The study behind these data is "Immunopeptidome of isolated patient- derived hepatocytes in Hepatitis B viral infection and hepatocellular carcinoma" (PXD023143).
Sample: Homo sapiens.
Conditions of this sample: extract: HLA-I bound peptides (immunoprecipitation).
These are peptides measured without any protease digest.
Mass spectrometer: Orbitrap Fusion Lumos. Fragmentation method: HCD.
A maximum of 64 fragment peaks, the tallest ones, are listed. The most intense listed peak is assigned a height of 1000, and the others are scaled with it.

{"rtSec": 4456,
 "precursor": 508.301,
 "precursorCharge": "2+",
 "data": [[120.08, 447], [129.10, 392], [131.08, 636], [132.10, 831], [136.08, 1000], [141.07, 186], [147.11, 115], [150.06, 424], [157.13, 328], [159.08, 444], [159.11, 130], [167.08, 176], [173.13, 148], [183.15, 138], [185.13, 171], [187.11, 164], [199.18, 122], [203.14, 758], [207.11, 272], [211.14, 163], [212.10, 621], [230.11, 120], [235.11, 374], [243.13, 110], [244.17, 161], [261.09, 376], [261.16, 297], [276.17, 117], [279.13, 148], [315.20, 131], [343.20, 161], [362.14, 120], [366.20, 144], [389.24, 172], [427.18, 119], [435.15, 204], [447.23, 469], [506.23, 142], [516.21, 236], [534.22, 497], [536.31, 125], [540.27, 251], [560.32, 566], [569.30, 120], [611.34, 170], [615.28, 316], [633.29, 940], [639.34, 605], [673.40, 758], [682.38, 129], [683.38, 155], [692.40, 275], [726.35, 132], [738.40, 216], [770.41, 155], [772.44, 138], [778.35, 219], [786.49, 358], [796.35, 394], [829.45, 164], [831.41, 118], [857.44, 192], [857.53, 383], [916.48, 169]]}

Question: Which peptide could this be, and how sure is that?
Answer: {"GTALLLWNK": "firm, 99%"}

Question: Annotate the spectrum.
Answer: 673.40 is y5, 131.08 is a2, 212.10 is b3-H2O, 560.32 is y4, 447.23 is y3, 159.08 is b2, 129.10 is y1-H2O, 857.53 is y7, 786.49 is y6, 261.16 is y2, 141.07 is b2-H2O, 343.20 is b4, 315.20 is a4, 230.11 is b3, 147.11 is y1

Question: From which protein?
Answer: NFAT activation molecule 1 (NFAM1, Q8NET5), residues 180 to 188.

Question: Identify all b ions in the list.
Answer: b2, b3 and b4.

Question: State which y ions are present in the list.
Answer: y1, y2, y3, y4, y5, y6 and y7.